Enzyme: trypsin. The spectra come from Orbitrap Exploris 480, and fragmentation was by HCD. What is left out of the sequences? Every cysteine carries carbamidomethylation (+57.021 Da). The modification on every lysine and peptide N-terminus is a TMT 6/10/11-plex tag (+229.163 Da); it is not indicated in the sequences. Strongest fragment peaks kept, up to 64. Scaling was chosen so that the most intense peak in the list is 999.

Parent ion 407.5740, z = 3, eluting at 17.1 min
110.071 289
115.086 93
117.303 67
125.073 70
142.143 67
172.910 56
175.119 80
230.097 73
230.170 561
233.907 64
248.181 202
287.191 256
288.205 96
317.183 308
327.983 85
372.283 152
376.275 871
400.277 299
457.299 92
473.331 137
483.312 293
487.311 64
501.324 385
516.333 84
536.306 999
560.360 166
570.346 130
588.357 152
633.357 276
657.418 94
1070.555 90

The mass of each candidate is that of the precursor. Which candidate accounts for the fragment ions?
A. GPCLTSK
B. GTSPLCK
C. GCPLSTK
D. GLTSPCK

D fits best.

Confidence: 99%
Marked peaks: {"230.170": "whole tag", "287.191": "b1", "317.183": "y3++", "372.283": "a2", "376.275": "y1", "400.277": "b2", "473.331": "a3", "483.312": "b3-H2O", "501.324": "b3", "536.306": "y2", "560.360": "a4", "570.346": "b4-H2O", "588.357": "b4", "633.357": "y3"}